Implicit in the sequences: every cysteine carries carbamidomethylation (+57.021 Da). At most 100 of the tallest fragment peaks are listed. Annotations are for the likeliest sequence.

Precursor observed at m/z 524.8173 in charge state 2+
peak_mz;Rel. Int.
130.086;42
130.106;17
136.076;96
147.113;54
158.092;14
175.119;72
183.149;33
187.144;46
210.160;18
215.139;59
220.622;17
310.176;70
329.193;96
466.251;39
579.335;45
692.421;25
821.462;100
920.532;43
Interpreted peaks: y1 175.12; y3 329.19; y4 466.25; y5 579.34; y6 692.42; y7 821.46; y8 920.53; y1-17 158.09; b2-18 210.16
ID: KVEILHPGR
Match confidence: 0.99
Modified residues: none; Formula: C47H81N15O12; Mass error: +1.1 ppm; Matched intensity: 51%; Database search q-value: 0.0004; Taxon: Equus caballus; Neutral mass: 1047.620 Da; Residues whose order the peaks leave open: P7-G8

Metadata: The sample was obtained from Equus caballus. Recorded for this sample: material: synovial fluid; health: healthy; collection: post mortem, abattoir; extract: ProteoMiner low-abundance protein enrichment, on-bead tryptic digest. Digestion protease: trypsin. Instrument: Q Exactive.